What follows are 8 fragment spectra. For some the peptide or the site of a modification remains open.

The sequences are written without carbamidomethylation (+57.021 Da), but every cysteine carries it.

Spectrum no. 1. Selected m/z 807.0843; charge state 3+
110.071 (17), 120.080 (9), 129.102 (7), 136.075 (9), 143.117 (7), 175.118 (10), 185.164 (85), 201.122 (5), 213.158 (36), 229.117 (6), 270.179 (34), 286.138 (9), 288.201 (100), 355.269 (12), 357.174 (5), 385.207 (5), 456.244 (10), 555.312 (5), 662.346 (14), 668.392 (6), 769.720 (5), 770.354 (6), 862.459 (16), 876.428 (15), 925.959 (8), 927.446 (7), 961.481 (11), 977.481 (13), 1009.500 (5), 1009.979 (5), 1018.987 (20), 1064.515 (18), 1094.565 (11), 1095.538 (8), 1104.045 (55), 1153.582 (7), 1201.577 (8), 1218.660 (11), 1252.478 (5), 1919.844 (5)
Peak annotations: none made
Call: no peptide assigned

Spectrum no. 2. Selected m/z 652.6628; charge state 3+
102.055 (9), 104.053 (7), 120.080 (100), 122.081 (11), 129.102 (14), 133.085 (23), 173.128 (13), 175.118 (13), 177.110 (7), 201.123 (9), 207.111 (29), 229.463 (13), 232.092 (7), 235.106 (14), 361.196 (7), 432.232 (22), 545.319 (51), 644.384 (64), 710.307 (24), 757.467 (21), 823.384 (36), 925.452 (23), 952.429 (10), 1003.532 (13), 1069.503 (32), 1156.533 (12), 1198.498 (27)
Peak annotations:
  175.118 y1 +R
  361.196 y2 +W
  432.232 y3 +A
  545.319 y4 +L
  644.384 y5 +V
  757.467 y6 +I
  1003.532 y8 +MD
  710.307 b7
  823.384 b8 +L
  952.429 b9 +E
  1198.498 b11 +MD
  102.055 imm(E)
  104.053 imm(M)
Call: AIHGSEDLEMDIVLAWR selected as M+1 (99%)

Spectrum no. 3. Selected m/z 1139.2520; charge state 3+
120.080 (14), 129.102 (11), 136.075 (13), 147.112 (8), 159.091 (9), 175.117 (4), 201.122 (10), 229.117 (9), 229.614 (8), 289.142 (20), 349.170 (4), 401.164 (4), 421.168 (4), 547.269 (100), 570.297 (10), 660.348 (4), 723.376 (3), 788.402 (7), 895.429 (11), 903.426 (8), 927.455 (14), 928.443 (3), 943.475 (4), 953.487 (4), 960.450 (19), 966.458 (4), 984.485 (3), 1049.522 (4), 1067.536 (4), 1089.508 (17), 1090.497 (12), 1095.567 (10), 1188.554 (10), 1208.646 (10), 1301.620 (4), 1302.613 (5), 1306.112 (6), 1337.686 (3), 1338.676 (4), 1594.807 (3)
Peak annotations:
  147.112 y1 +K
  349.170 y3 +SD
  547.269 y5 +PT
  660.348 y6 +I
  788.402 y8 +GA
  903.426 y9 +N(+0.98)
  960.450 y10 +G
  1089.508 y11 +E
  1188.554 y12 +V
  1301.620 y13 +L
  570.297 b5
  1095.567 b10
  1208.646 b11 +L
  1337.686 b12 +E
  1594.807 b15 +SGL
  943.475 b17++ +QY
  129.102 y1-H2O
  201.122 int(VT)
  229.117 int(EV)
  401.164 int(VEGN(+0.98))
  421.168 int(QYE)
  136.075 imm(Y)
  1302.613 y13 13C
Call: DNALRPEVTVLESGLQYEVLVEGN(+0.98)GAIPTSDK selected as M+1 (90%)

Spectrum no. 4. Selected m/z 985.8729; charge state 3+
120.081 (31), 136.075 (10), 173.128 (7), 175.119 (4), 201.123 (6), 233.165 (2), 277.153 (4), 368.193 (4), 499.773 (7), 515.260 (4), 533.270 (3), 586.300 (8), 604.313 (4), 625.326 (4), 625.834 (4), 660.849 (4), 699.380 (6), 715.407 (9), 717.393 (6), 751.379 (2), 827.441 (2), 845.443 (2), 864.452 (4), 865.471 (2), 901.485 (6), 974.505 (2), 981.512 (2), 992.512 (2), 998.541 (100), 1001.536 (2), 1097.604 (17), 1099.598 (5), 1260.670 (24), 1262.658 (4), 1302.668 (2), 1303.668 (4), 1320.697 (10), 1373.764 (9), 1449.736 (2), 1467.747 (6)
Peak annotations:
  175.119 y1 +R
  715.407 y6
  901.485 y7 +W
  998.541 y8 +P
  499.773 y8++
  1097.604 y9 +V
  1260.670 y10 +Y
  1373.764 y11 +L
  201.123 b2 +TV
  533.270 b6
  604.313 b7 +A
  717.393 b8 +I
  845.443 b9 +Q
  992.512 b10 +F
  1320.697 b14
  1467.747 b15 +F
  981.512 y8-NH3
  368.193 b5-H2O
  515.260 b6-H2O
  586.300 b7-H2O
  699.380 b8-H2O
  827.441 b9-H2O
  974.505 b10-H2O
  1302.668 b14-H2O
  1303.668 b14-NH3
  1449.736 b15-H2O
  173.128 a2
  277.153 int(LY)
  120.081 imm(F)
  136.075 imm(Y)
Call: TVGGAFAIQFSLGAFILYVPWGQELLR selected as M+2 (99%)

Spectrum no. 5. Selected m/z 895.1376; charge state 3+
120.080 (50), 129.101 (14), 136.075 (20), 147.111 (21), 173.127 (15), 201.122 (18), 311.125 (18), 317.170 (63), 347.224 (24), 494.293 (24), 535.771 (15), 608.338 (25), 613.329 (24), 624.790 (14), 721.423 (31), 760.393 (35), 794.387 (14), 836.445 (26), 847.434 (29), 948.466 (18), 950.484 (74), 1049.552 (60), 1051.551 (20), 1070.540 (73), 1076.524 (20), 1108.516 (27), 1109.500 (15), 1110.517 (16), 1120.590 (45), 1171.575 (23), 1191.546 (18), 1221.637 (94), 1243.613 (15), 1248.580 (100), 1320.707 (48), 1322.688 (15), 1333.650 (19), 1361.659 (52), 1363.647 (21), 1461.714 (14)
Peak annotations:
  147.111 y1 +K
  347.224 y3 +SL
  494.293 y4 +F
  608.338 y5 +N
  721.423 y6 +L
  836.445 y7 +D
  950.484 y8 +N
  1049.552 y9 +V
  1120.590 y10 +A
  1221.637 y11 +T
  1320.707 y12 +V
  613.329 b5
  760.393 b6 +F
  847.434 b7 +S
  948.466 b8 +T
  1076.524 b9 +Q
  1191.546 b10 +D
  1248.580 b11 +G
  624.790 b11++
  1361.659 b12 +I
  129.101 y1-H2O
  201.122 a2
  120.080 imm(F)
Call: DLRVEFSTQDGIVTAVNDLNFSLK selected as M+2 (99%)

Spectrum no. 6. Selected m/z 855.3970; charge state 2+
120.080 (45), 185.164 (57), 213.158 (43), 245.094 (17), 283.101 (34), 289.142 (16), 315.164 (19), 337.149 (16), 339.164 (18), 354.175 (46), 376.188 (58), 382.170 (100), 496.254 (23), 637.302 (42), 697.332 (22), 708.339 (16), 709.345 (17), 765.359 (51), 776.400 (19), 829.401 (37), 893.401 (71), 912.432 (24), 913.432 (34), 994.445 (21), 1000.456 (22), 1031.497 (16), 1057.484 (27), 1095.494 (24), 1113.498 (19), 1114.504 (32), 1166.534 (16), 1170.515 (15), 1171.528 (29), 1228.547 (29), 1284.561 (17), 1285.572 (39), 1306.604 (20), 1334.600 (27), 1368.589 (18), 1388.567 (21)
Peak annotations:
  376.188 y3 +PM(+15.99)L
  893.401 y8
  994.445 y9 +T
  1095.494 y10 +T
  1166.534 y11 +A
  1368.589 y13 +SD
  213.158 b2 +IV
  1334.600 b13
  829.401 y8-CH4SO
  1031.497 y10-CH4SO
  185.164 a2
  1306.604 a13
Call: IVESDATTPPAETPM(+15.99)L and a sodium ion in place of a proton (+21.982 Da), position not fixed by the fragments (40%) / something else (60%)

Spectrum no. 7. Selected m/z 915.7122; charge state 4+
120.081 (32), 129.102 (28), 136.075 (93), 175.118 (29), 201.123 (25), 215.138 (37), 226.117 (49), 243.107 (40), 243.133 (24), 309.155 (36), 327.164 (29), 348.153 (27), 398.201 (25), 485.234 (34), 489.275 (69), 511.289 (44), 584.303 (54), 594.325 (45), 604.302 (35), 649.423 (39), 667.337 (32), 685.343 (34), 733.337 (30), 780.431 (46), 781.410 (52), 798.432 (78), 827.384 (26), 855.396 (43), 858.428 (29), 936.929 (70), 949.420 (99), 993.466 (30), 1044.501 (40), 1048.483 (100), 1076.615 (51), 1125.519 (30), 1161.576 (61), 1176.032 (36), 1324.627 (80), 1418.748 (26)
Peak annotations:
  175.118 y1 +R
  489.275 y4 +GEK
  604.302 y5 +N(+0.98)
  733.337 y6 +E
  949.420 y8 +SE
  1048.483 y9 +V
  1161.576 y10 +I
  1324.627 y11 +Y
  855.396 y15++
  936.929 y16++ +Y
  993.466 y17++ +L
  1125.519 y19++ +YT
  1176.032 y20++ +T
  243.133 b2 +LE
  485.234 b4 +NQ
  584.303 b5 +V
  685.343 b6 +T
  798.432 b7 +L
  667.337 b6-H2O
  780.431 b7-H2O
  781.410 b7-NH3
  215.138 a2
  201.123 int(VT)
  226.117 int(PQ)
  243.107 int(NQ)
  309.155 int(PQT-H2O)
  327.164 int(PQT)
  398.201 int(PQTA)
  136.075 imm(Y)
Call: LENQVTLPQTAITYTLYGDNVYIVSEEN(+0.98)GEKR selected as M+1 (90%)

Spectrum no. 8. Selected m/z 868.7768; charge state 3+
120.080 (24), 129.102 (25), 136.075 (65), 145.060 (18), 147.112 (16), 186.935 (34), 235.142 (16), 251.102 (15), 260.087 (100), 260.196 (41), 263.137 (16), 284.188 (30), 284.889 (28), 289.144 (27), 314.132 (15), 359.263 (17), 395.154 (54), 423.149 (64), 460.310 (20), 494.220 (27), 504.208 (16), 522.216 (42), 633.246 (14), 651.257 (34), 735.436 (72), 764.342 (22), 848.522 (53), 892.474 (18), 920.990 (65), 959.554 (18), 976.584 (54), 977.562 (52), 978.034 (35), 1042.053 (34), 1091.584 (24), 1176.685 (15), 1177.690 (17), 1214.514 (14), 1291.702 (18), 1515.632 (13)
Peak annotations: none made
Call: not identified

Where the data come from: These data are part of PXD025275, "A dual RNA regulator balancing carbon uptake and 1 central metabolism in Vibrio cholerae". The sample was taken from Vibrio cholerae O1 biovar El Tor str. N16961. Co-immunoprecipitation proteomics to identify proteins binding the small protein VcdP in Vibrio cholerae. Wild-type cells carrying an empty vector control or a SPA-tagged VcdP over-expression plasmid were pulled down with anti-FLAG antibody, in three replicates each. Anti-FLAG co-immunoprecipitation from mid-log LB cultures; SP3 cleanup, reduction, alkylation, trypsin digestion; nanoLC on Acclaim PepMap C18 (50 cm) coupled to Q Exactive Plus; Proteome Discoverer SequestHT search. Conditions of this sample: material: cell lysate immunoprecipitate; genotype: wild type with SPA-tagged vcdP over-expression plasmid; treatment: anti-FLAG pull-down; medium: LB; time: mid-log phase. Digestion: trypsin. Instrument = Q Exactive Plus; fragmentation = HCD.